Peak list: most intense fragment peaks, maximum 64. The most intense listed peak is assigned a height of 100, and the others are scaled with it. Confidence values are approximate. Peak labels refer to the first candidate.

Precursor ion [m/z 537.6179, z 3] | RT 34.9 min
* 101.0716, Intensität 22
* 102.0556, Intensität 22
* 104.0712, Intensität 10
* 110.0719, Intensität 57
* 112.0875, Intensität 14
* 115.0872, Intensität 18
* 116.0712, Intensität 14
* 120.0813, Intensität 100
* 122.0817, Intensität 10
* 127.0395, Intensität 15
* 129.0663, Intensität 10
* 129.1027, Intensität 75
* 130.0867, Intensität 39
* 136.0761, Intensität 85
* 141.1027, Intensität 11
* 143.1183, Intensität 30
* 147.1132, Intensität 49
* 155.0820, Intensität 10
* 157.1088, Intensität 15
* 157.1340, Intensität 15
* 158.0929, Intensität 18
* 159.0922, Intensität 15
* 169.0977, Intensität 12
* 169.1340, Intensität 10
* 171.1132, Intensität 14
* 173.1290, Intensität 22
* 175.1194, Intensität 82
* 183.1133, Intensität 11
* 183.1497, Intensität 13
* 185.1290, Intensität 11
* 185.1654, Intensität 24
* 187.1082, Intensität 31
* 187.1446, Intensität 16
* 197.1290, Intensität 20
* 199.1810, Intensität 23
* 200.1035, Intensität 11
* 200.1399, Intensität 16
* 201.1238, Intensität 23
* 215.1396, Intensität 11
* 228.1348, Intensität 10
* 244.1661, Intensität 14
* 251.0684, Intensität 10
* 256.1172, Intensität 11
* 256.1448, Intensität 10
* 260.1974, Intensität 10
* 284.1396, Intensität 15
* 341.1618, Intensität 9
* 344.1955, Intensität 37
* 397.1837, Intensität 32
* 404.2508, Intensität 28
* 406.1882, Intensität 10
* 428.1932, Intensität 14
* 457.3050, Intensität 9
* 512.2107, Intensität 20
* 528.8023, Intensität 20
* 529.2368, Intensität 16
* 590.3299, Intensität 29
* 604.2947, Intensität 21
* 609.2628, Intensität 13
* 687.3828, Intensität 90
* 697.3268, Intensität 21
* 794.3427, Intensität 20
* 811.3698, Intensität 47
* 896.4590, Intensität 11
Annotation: 101.0716 (a1), 102.0556 (imm. E), 112.0875 (imm. R-NH3), 129.1027 (y1-H2O), 130.0867 (y1-NH3), 147.1132 (y1), 159.0922 (imm. W), 256.1172 (b4-H2O++), 260.1974 (y2), 341.1618 (internal PWG), 344.1955 (y6++), 397.1837 (b3-NH3), 404.2508 (y4), 406.1882 (b7++), 428.1932 (internal PWGS), 512.2107 (b4-NH3), 529.2368 (b4), 590.3299 (y5), 604.2947 (b10++), 609.2628 (b5-NH3), 687.3828 (y6), 697.3268 (b6), 794.3427 (b7-NH3), 811.3698 (b7)
Best candidate: QERDPANLPWGSLK
How sure: 0.99
Close rivals: n/a
Modified residues: none
Molecular formula: C71H111N21O22
Explained intensity: 43%
Cleavages seen: 8 of 13
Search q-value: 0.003
Protein's organism: Saccharomyces cerevisiae
Precursor neutral mass: 1609.832 Da

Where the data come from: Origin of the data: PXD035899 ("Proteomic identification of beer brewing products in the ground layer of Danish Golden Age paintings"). The sample: material: painting ground layer (canvas). Protease for the digest: trypsin. For these measurements the instrument was Q Exactive HF and fragmentation was done by HCD.